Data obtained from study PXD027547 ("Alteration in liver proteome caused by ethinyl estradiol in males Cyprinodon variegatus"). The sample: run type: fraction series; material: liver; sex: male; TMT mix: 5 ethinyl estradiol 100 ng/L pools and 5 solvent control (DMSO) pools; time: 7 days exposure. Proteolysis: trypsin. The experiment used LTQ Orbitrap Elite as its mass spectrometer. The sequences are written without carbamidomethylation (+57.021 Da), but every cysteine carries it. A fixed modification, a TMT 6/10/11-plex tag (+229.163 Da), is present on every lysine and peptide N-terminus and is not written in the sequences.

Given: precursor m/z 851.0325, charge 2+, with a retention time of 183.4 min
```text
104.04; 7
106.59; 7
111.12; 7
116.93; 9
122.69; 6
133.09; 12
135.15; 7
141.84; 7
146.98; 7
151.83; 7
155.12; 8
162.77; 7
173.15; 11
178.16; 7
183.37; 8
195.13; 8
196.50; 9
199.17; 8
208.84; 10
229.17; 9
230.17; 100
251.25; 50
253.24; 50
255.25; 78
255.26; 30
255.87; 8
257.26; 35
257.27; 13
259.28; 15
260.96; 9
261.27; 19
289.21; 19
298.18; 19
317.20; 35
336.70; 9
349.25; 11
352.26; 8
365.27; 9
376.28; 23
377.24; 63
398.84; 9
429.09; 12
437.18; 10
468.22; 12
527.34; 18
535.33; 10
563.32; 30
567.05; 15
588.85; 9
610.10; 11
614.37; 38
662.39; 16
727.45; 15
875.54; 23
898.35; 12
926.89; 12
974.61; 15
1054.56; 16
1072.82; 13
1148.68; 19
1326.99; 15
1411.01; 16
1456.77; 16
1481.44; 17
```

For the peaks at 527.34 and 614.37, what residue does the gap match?
The interval measures 87.03 and matches serine (S), residue mass 87.03.

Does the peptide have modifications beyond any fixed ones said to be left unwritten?
None to report.

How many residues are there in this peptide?
12 residues.

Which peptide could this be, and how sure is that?
SPLSIVTALVDK
Confidence in the match: 99%
Other possibilities: none

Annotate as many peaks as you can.
230.17	cleaved tag
289.21	a1
317.20	b1
376.28	y1
527.34	b3
614.37	b4
727.45	b5
875.54	y6
974.61	y7

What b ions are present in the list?
b1, b3, b4 and b5.

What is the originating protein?
Acyl-CoA thioesterase 9, tandem duplicate 1 (A0A3Q2E9E2), residues 146 to 157 (other genes whose proteins hold it: 1).

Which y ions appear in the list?
y1, y6 and y7.